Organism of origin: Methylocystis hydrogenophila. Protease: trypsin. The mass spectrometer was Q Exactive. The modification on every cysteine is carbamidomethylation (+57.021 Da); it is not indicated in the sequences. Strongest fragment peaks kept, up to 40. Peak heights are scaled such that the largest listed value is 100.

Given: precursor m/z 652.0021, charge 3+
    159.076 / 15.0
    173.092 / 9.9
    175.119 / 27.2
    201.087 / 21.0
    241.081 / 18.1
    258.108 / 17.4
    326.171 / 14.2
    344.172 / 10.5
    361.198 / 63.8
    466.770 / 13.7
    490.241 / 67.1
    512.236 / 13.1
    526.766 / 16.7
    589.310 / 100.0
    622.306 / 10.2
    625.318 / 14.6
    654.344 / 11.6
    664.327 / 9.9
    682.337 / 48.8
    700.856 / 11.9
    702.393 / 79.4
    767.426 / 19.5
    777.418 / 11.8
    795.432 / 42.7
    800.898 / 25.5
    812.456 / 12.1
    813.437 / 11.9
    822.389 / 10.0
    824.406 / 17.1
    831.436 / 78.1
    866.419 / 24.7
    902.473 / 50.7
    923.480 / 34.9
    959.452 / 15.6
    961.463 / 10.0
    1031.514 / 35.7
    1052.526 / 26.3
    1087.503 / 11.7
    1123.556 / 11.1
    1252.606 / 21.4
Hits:
1) LPDLGEGLQEAELVEWR (fairly confident)
Formula: C87H136N22O29; Calculated monoisotopic mass: 1952.9844 Da; Precursor error: +0.1 ppm; Matched intensity: 79%; Bonds covered: 12 of 16; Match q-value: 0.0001
Fragment annotation:
mz,ion
589.310,y4
702.393,y5
831.436,y6
490.241,y3
361.198,y2
902.473,y7
682.337,b7
795.432,b8
1031.514,y8
923.480,b9
175.119,y1
1052.526,b10
1252.606,b12
201.087,int. EA
767.426,a8
258.108,int. QE
625.318,b6
326.171,b3
512.236,int. PDLGE
777.418,b8-H2O
654.344,a7
1123.556,b11
344.172,y2-NH3
173.092,int. EA-CO
664.327,b7-H2O
Likely co-fragmented peptide: DAQSSGDTIMAESLLQHAEHYFR, charge 4, m/z 652.31; its peaks: y4 622.306, y6 822.389, y7 959.452, y8 1087.503